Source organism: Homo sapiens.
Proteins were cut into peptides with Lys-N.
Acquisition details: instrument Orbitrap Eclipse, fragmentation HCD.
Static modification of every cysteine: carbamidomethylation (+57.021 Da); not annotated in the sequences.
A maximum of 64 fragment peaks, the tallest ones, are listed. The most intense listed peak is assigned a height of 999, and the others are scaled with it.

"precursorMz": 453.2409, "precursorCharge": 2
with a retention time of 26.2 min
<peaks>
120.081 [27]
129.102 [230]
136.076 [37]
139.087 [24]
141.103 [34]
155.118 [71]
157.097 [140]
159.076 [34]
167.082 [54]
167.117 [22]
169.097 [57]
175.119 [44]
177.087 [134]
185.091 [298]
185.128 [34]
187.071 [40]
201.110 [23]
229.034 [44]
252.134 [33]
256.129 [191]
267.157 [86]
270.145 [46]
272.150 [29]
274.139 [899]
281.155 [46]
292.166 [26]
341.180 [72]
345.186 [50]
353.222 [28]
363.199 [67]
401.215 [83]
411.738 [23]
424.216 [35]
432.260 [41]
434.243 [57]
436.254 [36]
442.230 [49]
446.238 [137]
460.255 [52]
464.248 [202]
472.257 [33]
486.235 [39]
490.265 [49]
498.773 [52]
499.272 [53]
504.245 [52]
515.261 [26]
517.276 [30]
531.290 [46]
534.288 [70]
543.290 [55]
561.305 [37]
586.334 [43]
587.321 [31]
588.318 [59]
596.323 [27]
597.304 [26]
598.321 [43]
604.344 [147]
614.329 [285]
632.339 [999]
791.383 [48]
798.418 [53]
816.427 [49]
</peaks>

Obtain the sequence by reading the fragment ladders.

Precursor m/z = 453.2409, charge = 2+, neutral mass = 904.467 Da.

The y-ion series, read from the C-terminus, with a start of 19.018 (water plus a proton):
y2 177.087: +158.069 = a gap that may be A + S, or G + T (this step gives no order)
y3 274.139: +97.052 = P
y5 442.230: +168.091 = a gap that may be A + P (this step gives no order)
Interval from the last y ion to the full peptide (MH+): 463.24 = unidentified residues

b series, read from the N-terminus, starting from a proton (1.007):
b2 292.166: +291.159 = a gap that may be K + Y (this step gives no order)
b3 363.199: +71.033 = A
b4 464.248: +101.049 = T
b5 561.305: +97.057 = P
b6 632.339: +71.034 = A
b8 816.427: +184.088 = a gap that may be P + S (this step gives no order)
MH+ less water exceeds the last b ion by 71.04, corresponding to A

b 816.427 plus y 177.087 differs from the neutral mass plus two protons by 87.03 = S

Partial sequence: (291.159 Da)ATPAPSA.

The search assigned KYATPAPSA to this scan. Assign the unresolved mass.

291.159: KY, 291.158 by calculation
The peptide's calculated mass is 904.465 Da.

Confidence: 99%
Peak annotations:
| m/z | ion |
|---|---|
| 136.076 | imm Y |
| 141.103 | internal-PA-CO |
| 157.097 | internal-PS-CO |
| 159.076 | y2-H2O |
| 167.082 | internal-PS-H2O |
| 169.097 | internal-PA |
| 177.087 | y2 |
| 185.091 | internal-PS |
| 252.134 | internal-ATP-H2O |
| 256.129 | y3-H2O |
| 270.145 | internal-ATP |
| 272.150 | b5-H2O²⁺ |
| 274.139 | y3 |
| 281.155 | b5²⁺ |
| 292.166 | b2 |
| 341.180 | internal-ATPA |
| 345.186 | b3-H2O |
| 363.199 | b3 |
| 424.216 | y5-H2O |
| 436.254 | a4 |
| 442.230 | y5 |
| 446.238 | b4-H2O |
| 464.248 | b4 |
| 543.290 | b5-H2O |
| 561.305 | b5 |
| 604.344 | a6 |
| 614.329 | b6-H2O |
| 632.339 | b6 |
| 798.418 | b8-H2O |
| 816.427 | b8 |